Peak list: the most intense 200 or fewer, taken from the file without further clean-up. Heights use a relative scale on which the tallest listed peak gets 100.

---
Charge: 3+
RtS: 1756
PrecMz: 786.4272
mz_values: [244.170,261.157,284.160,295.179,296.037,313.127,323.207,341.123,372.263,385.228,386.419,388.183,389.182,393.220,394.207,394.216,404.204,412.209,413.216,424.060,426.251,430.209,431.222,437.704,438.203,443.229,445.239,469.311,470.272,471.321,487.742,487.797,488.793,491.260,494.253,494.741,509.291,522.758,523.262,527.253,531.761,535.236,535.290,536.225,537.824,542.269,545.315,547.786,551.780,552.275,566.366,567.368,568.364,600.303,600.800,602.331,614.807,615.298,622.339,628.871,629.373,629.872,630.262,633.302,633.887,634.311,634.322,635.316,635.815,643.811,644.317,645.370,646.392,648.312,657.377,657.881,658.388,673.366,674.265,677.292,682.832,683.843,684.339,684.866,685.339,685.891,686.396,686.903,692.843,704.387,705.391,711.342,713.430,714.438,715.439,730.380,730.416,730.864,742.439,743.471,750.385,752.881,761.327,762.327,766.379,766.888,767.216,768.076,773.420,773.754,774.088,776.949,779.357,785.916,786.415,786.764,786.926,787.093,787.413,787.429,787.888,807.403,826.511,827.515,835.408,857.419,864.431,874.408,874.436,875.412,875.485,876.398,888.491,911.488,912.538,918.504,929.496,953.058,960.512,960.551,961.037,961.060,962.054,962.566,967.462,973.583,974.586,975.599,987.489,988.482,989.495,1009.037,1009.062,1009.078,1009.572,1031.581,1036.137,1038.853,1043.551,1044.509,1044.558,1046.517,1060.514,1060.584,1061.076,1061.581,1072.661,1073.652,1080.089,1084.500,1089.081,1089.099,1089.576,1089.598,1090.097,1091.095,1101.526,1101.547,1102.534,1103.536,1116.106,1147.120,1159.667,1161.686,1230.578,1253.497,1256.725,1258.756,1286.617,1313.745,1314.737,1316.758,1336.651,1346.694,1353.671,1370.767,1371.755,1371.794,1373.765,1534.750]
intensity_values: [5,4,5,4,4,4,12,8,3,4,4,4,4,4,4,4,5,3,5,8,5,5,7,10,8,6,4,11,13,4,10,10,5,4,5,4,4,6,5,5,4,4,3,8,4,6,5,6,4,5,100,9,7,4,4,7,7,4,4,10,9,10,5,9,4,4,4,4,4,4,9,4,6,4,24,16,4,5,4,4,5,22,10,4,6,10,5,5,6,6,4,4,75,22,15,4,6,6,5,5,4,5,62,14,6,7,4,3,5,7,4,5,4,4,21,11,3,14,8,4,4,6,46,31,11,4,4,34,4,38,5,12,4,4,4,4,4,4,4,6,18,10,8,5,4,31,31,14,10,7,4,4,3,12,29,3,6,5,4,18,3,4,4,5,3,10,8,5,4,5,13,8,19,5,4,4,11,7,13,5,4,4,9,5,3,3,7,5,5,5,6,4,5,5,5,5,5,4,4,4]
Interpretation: HTMVIEYIGTIIRNEVANRK 60%
Measured neutral mass: 2356.260 Da
Peak annotations: b7++ = 437.704; b7++ isotope = 438.203; b8++ = 494.253; b9++ = 522.758; b9++ isotope = 523.262; y11++ = 657.377; y11++ isotope = 657.881; y11++ 2nd isotope = 658.388; y12++ = 685.891; y12++ isotope = 686.396; y12++ 2nd isotope = 686.903; b6+ = 711.342; y13++ = 742.439; b7+ = 874.408; b7+ isotope = 875.412; y15++ = 888.491; b8+ = 987.489; b9+ = 1044.509; y11+ = 1313.745; y11+ isotope = 1314.737; y12+ = 1370.767

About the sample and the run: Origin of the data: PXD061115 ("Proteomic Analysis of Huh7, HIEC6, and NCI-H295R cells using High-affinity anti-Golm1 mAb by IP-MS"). Species of origin: Homo sapiens. Conditions of this sample: strain: NCI-H295R; treatment: control IgG pull-down; extract: immunoprecipitation. Proteins were proteolysed with trypsin. MS instrument: Bruker Daltonics timsTOF series.